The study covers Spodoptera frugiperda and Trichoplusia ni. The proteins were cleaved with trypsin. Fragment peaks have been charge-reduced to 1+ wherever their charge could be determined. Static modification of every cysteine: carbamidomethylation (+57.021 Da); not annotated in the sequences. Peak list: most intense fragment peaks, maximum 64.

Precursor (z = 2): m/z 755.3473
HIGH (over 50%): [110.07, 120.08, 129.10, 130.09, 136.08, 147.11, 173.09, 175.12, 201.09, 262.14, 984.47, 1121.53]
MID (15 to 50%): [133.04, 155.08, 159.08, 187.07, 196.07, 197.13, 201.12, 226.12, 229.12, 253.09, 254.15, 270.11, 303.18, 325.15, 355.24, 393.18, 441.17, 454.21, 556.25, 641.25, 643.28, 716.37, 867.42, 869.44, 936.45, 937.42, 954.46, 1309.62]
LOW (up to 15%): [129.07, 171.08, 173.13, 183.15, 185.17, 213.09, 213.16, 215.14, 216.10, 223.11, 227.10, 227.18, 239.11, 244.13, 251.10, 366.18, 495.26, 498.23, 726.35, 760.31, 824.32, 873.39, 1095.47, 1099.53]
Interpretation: AESTHDLLSYMDK (secure, 99%)
Mods: none; Formula: C64H100N16O24S; Cleavages seen: 9 of 12; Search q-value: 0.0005; Observed mass: 1508.680 Da; Order not shown by the fragments: A1-E2, S3-T4
Matched peaks:
y(1) +K 147.11
y(2) +D 262.14
y(3) +M 393.18
y(4) +Y 556.25
y(5) +S 643.28
y(7) +LL 869.44
y(8) +D 984.47
y(9) +H 1121.53
y(11) +ST 1309.62
b(2) +AE 201.09
b(6) 641.25
b(8) +LL 867.42
b(9) +S 954.46
y(1)-18 129.10
y(1)-17 130.09
y(2)-18 244.13
b(3)-18 270.11
b(9)-18 936.45
a(2) 173.09
int LS-28 173.13
int LS 201.12
int SY-28 223.11
int LL 227.18
int DL 229.12
int TH 239.11
int SY 251.10
int HD 253.09
int HDL 366.18
int STHD 441.17
immonium H 110.07
immonium Y 136.08